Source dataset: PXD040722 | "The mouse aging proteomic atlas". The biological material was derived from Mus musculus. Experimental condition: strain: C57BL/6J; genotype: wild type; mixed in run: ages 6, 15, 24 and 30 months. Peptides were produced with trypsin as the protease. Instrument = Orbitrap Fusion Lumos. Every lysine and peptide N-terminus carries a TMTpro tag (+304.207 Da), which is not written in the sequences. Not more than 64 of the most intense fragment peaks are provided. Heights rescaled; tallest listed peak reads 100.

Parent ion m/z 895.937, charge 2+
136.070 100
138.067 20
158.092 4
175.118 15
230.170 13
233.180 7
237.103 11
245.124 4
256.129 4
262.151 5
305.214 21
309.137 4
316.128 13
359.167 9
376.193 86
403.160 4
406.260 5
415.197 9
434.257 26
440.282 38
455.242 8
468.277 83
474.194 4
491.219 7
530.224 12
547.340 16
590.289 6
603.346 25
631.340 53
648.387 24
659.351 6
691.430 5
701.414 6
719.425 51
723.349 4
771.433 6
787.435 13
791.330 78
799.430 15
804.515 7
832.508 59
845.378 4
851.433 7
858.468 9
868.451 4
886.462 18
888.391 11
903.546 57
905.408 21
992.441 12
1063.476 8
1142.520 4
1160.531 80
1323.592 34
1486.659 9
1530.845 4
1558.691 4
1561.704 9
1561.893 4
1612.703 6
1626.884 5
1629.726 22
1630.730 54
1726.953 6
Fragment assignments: y1+ +R 175.12, y2+ +S 262.15, y3+ +N 376.19, y4+ +D 491.22, y5+ +V 590.29, y7+ +PW[Dioxidation] 905.41, y8+ +S 992.44, y9+ +A 1063.48, y10+ +P 1160.53, y11+ +Y 1323.59, b1+ +Y 468.28, b2+ +Y 631.34, b4+ +PA 799.43, b5+ +S 886.46, y1-NH3+ 158.09, y2-NH3+ 245.12, y3-NH3+ 359.17, y4-NH3+ 474.19, y6-NH3+ 791.33, y7-NH3+ 888.39, y10-H2O+ 1142.52, b5-H2O+ 868.45, a1+ 440.28, a2+ 603.35, a4+ 771.43, a5+ 858.47, int(PAS) 256.13, int(PW[Dioxidation]) 316.13, int(SPW[Dioxidation]) 403.16, int(PW[Dioxidation]V) 415.20, int(PW[Dioxidation]VD) 530.22, cleaved tag 305.21
Ranked matches: {"YYPASPW[Dioxidation]VDNSR": "90%"}
Neutral mass: 1789.859 Da